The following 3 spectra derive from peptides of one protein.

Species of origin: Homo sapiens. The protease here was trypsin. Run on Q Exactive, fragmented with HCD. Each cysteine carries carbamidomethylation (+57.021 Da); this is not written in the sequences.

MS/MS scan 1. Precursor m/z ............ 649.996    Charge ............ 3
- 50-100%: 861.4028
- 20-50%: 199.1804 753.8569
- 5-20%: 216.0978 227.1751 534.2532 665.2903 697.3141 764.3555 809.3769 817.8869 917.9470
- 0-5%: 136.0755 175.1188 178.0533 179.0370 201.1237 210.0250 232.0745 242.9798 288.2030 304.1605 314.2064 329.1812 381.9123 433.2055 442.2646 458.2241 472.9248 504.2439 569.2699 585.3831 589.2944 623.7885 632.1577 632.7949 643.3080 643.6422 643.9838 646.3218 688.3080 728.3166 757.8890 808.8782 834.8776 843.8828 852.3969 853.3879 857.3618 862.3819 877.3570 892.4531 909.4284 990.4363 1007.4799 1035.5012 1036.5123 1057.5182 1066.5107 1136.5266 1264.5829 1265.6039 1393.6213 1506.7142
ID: LISQLEQEDKVMTEER
P(correct): 99%
Ion assignments: 175.12 = y1+ | 304.16 = y2+ | 433.21 = y3+ | 534.25 = y4+ | 665.29 = y5+ | 764.36 = y6+ | 892.45 = y7+ | 1007.48 = y8+ | 504.24 = y8++ | 1136.53 = y9+ | 1264.58 = y10+ | 632.79 = y10++ | 1393.62 = y11+ | 697.31 = y11++ | 1506.71 = y12+ | 753.86 = y12++ | 817.89 = y13++ | 861.40 = y14++ | 917.95 = y15++ | 227.18 = b2+ | 314.21 = b3+ | 442.26 = b4+ | 623.79 = y10-H2O++ | 688.31 = y11-H2O++ | 808.88 = y13-H2O++ | 809.38 = y13-NH3++ | 852.40 = y14-H2O++ | 909.43 = y15-NH3++ | 199.18 = a2+ | 643.98 = precursor-H2O+++ | 201.12 = internal IS | 216.10 = internal SQ | 329.18 = internal ISQ | 458.22 = internal SQLE

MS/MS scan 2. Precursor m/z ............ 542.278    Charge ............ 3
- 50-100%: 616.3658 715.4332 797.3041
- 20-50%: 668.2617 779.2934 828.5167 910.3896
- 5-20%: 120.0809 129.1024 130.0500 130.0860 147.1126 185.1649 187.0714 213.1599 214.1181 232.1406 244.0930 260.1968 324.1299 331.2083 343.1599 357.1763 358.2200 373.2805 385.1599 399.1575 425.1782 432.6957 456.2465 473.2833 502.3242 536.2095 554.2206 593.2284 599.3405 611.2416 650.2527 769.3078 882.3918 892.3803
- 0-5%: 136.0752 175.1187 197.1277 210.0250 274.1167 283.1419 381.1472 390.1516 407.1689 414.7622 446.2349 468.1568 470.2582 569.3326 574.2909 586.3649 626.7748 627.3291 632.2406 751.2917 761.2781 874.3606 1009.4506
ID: EGHTEGGELVNELLK
P(correct): 99%
Ion assignments: 147.11 = y1+ | 260.20 = y2+ | 373.28 = y3+ | 502.32 = y4+ | 616.37 = y5+ | 715.43 = y6+ | 358.22 = y6++ | 828.52 = y7+ | 414.76 = y7++ | 187.07 = b2+ | 324.13 = b3+ | 425.18 = b4+ | 554.22 = b5+ | 611.24 = b6+ | 668.26 = b7+ | 797.30 = b8+ | 399.16 = b8++ | 910.39 = b9+ | 1009.45 = b10+ | 626.77 = b12++ | 129.10 = y1-H2O+ | 130.09 = y1-NH3+ | 599.34 = y5-NH3+ | 407.17 = b4-H2O+ | 536.21 = b5-H2O+ | 593.23 = b6-H2O+ | 650.25 = b7-H2O+ | 779.29 = b8-H2O+ | 390.15 = b8-H2O++ | 892.38 = b9-H2O+ | 769.31 = a8+ | 882.39 = a9+ | 185.16 = internal LV-CO | 213.16 = internal LV | 214.12 = internal VN | 244.09 = internal NE | 343.16 = internal VNE | 357.18 = internal NEL | 456.25 = internal ELVN | 470.26 = internal NELL

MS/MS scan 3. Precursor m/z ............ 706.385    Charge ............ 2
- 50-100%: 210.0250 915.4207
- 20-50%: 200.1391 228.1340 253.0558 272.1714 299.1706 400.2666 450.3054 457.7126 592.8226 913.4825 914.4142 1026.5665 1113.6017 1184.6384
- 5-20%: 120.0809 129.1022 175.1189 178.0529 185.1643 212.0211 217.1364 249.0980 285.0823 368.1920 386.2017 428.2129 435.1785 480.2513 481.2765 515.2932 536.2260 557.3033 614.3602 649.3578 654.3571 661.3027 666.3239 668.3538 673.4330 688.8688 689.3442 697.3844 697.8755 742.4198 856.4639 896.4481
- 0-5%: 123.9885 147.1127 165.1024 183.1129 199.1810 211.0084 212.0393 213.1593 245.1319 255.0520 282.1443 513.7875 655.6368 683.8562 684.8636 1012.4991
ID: NLASLGNQVDKPR
P(correct): 99%
Ion assignments: 175.12 = y1+ | 272.17 = y2+ | 400.27 = y3+ | 515.29 = y4+ | 614.36 = y5+ | 742.42 = y6+ | 856.46 = y7+ | 913.48 = y8+ | 1026.57 = y9+ | 513.79 = y9++ | 1113.60 = y10+ | 557.30 = y10++ | 1184.64 = y11+ | 592.82 = y11++ | 649.36 = y12++ | 228.13 = b2+ | 299.17 = b3+ | 386.20 = b4+ | 1012.50 = b10+ | 282.14 = b3-NH3+ | 368.19 = b4-H2O+ | 481.28 = b5-H2O+ | 200.14 = a2+ | 697.38 = precursor-H2O++ | 697.88 = precursor-NH3++

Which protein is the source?
Zinc finger protein 557 (ZNF557, Q8N988).

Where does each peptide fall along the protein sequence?
EGHTEGGELVNELLK (15-29), NLASLGNQVDKPR (71-83), LISQLEQEDKVMTEER (84-99).

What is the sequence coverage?
The coverage comes to 44 of 423 residues, or 10%.